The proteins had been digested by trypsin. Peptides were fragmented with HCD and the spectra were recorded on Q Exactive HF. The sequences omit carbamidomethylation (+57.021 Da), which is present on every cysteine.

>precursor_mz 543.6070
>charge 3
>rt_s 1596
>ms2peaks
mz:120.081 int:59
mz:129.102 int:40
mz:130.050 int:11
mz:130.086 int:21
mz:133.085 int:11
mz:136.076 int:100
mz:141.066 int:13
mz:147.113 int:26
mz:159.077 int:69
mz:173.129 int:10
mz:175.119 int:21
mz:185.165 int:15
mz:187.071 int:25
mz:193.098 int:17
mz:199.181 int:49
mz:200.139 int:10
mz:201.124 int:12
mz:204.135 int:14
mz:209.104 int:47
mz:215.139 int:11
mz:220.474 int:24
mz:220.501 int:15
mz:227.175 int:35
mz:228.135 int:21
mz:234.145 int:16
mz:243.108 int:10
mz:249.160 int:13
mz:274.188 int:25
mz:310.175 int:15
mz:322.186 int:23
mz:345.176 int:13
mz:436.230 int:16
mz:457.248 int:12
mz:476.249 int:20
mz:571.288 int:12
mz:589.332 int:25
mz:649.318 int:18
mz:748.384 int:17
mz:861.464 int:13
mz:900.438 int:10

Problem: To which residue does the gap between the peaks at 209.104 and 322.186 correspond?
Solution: The difference is 113.082, which corresponds to leucine or isoleucine (L/I), residue mass 113.084.

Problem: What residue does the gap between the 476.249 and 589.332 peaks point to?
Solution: A residue mass of 113.084, that of leucine or isoleucine (L/I), matches the observed gap of 113.083.

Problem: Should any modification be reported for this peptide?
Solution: No, none to report.

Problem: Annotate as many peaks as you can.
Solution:
  147.113 y1
  234.145 y2
  476.249 y4
  589.332 y5
  209.104 b2
  322.186 b3
  436.230 b4
  129.102 y1-H2O
  130.086 y1-NH3
  345.176 y3-NH3
  120.081 imm(F)

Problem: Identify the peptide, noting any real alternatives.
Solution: AHLNFDNDLLNQSK
Confidence: high

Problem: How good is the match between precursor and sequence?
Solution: The m/z calculates to 543.6058, so the error is +2.3 ppm.

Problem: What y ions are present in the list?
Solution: y1, y2, y4 and y5.